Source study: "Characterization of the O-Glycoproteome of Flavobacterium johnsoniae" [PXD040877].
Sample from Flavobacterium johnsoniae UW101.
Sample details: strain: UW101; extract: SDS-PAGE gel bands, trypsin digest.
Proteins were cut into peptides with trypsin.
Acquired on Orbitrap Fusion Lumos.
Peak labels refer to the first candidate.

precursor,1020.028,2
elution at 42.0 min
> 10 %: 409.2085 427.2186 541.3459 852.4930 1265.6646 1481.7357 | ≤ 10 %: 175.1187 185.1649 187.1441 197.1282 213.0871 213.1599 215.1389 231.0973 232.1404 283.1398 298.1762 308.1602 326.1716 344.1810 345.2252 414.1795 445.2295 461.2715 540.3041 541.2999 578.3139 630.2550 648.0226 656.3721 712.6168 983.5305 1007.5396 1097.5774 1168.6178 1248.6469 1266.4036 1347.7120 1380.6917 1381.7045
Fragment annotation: y1 175.1187, y2 232.1404, y3 345.2252, y5 541.3459, y6 656.3721, y8 852.4930, y9 983.5305, y10 1097.5774, y11 1168.6178, y12 1265.6646, y13 1380.6917, y14 1481.7357, b2 231.0973, b3 344.1810, b4 445.2295, y12-NH3 1248.6469, b2-H2O 213.0871, b3-H2O 326.1716, b4-H2O 427.2186, b5-H2O 540.3041, internal VI-CO 185.1649, internal TI-CO 187.1441, internal PV 197.1282, internal VI 213.1599, internal TI 215.1389, internal PAN 283.1398, internal PVDP 409.2085, internal PANM 414.1795, y13 13C 1381.7045
Suggested sequence: ETITITDPANMPVDPVIGR
Conf.: 0.99
PTMs: none; Formula: C88H147N23O30S; Calculated mass: 2038.0405 Da; Matched intensity: 88%; Protein's organism: Flavobacterium johnsoniae; Measured neutral mass: 2038.041 Da; Order not shown by the fragments: E1-T2, P12-V13, P15-V16